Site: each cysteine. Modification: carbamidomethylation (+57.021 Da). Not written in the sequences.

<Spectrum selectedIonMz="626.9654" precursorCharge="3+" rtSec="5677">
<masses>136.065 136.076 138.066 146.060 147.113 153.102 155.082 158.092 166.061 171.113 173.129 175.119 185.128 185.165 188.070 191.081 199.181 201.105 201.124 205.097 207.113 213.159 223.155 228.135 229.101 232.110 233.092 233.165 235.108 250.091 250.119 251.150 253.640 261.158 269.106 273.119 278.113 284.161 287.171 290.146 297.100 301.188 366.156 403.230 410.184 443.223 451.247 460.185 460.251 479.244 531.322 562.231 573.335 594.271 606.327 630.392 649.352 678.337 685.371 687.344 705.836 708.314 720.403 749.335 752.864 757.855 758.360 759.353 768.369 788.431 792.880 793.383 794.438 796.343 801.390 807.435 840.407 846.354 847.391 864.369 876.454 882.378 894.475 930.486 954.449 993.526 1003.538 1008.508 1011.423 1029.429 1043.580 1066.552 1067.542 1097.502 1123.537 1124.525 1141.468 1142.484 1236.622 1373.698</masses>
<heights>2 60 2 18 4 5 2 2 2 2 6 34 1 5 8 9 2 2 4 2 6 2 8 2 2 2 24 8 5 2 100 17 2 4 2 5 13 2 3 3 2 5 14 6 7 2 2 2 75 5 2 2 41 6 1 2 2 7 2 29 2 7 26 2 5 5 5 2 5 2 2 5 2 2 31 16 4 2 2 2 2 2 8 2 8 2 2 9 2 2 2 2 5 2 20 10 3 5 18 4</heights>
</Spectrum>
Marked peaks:
Y immonium 136.076
y1-NH3 158.092
internal-LG 171.113
y1 175.119
internal-PM-CO 201.105
internal-SF-CO 207.113
internal-HL-CO 223.155
internal-PM 229.101
internal-FL-CO 233.165
internal-SF 235.108
a2 250.119
internal-HL 251.150
internal-FL 261.158
internal-MH 269.106
y2-NH3 273.119
b2 278.113
y5++ 287.171
y2 290.146
y3 403.230
y4-NH3 443.223
y4 460.251
internal-PMHL 479.244
y5 573.335
internal-PMHLD 594.271
y12-H2O++ 678.337
y12++ 687.344
internal-PMHLDN 708.314
y6 720.403
y13++ 752.864
y14-NH3++ 792.880
y14++ 801.390
y7 807.435
y8-H2O 876.454
y8 894.475
y9 1008.508
y10 1123.537
b10-H2O 1141.468
y11 1236.622
Best hit: NYPMHLDNSSFLGLDR
Match probability: 99%
Modifications: none
Calculated monoisotopic mass: 1877.8730 Da
Cleavages seen: 14 of 15
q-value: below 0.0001
Species: Nematostella vectensis

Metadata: Organism(s): Nematostella vectensis. enzyme=trypsin. Fragmentation was carried out by HCD, with Q Exactive as the instrument.